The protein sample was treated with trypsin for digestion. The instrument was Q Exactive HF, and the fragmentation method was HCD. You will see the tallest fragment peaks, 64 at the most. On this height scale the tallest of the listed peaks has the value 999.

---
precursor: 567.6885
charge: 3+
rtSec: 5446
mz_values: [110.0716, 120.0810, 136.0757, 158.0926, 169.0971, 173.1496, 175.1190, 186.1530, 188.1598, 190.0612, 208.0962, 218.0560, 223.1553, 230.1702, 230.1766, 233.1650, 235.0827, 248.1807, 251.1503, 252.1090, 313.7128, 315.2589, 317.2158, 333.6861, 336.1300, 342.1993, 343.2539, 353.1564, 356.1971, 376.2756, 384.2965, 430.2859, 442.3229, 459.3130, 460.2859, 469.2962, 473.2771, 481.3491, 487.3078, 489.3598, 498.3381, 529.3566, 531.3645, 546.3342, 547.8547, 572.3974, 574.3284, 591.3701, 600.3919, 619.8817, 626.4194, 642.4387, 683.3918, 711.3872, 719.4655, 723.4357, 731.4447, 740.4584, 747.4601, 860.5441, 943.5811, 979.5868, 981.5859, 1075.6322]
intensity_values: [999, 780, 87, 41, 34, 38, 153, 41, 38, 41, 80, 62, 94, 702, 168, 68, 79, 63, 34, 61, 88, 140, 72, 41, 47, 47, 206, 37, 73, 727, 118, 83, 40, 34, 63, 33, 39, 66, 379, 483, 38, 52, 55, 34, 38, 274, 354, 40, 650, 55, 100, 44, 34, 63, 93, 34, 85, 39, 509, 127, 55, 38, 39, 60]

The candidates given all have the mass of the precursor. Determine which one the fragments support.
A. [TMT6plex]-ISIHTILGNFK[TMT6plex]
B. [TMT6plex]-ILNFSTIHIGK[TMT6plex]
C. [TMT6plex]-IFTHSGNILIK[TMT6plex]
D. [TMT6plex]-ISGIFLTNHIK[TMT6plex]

D, namely [TMT6plex]-ISGIFLTNHIK[TMT6plex]. Matched b and y ions per candidate: 3 for A, 2 for B, 5 for C and 12 for D.

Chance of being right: 99%
Interpreted peaks: 110.0716 is H immonium | 120.0810 is F immonium | 223.1553 is int. HI-CO | 230.1702 is intact tag | 251.1503 is int. HI | 252.1090 is int. NH | 313.7128 is y3++ | 315.2589 is a1 | 343.2539 is b1 | 353.1564 is int. TNH | 376.2756 is y1 | 430.2859 is b2 | 459.3130 is a3 | 469.2962 is b3-H2O | 487.3078 is b3 | 489.3598 is y2 | 572.3974 is a4 | 600.3919 is b4 | 626.4194 is y3 | 719.4655 is a5 | 723.4357 is y4-NH3 | 740.4584 is y4 | 747.4601 is b5 | 860.5441 is b6 | 943.5811 is b7-H2O | 1075.6322 is b8